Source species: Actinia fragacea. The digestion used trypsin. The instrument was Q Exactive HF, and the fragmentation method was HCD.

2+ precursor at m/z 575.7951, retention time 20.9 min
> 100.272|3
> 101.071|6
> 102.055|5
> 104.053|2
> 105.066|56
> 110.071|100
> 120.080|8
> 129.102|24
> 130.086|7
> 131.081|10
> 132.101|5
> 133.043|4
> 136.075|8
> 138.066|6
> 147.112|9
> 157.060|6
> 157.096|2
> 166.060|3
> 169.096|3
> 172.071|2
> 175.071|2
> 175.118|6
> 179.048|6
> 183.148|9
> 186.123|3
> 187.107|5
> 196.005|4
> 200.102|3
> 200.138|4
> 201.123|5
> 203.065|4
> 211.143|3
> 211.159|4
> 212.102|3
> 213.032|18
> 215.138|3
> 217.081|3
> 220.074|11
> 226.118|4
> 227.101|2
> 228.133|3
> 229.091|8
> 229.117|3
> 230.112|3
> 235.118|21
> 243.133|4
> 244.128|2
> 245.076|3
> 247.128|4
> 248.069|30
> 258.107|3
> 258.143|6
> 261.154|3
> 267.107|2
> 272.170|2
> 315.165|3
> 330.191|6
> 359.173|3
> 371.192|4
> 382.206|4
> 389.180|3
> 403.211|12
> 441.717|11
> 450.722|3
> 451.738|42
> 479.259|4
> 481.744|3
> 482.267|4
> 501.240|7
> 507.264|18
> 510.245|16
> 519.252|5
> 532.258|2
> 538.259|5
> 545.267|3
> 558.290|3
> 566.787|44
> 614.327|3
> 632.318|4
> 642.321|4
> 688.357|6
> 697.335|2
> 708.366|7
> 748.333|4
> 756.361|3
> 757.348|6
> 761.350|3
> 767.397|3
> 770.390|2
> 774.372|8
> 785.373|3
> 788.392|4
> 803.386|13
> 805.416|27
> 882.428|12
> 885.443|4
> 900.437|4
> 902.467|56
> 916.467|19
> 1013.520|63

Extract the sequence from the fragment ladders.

Precursor m/z 575.7951 at 2+ works out to 1149.576 Da neutral mass.

Here is the y series, read from the C-terminus and starting from water plus a proton (19.018):
y1 132.101: +113.083 = L/I
y2 247.128: +115.027 = D
y? 532.258: +285.130 = tentatively E + R, or V + W, order unknown
y? 688.357: +156.099 = R
y? 803.386: +115.029 = D
y? 916.467: +113.081 = L/I
y? 1013.520: +97.053 = P
Going from the last y ion to the whole peptide (MH+): 137.06 = H

What the steps support is HPLDR<gap 285.130>DL; they leave the rest open. L stands for leucine or isoleucine, which have the same mass.

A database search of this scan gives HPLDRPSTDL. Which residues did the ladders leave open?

The gap of 285.130 is PST, calculated 285.132.
Calculated mass 1149.578 Da; observed 1149.576 Da.

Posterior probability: 0.99
Marked peaks:
| m/z | ion |
|---|---|
| 110.071 | imm(H) |
| 1013.520 | y9 |
| 566.787 | p-H2O++ |
| 235.118 | b2 |
| 916.467 | y8 |
| 507.264 | y9++ |
| 510.245 | b9++ |
| 803.386 | y7 |
| 501.240 | b9-H2O++ |
| 330.191 | b3-H2O |
| 688.357 | y6 |
| 132.101 | y1 |
| 482.267 | PLDR internal |
| 247.128 | y2 |
| 229.117 | y2-H2O |
| 785.373 | y7-H2O |
| 532.258 | y5 |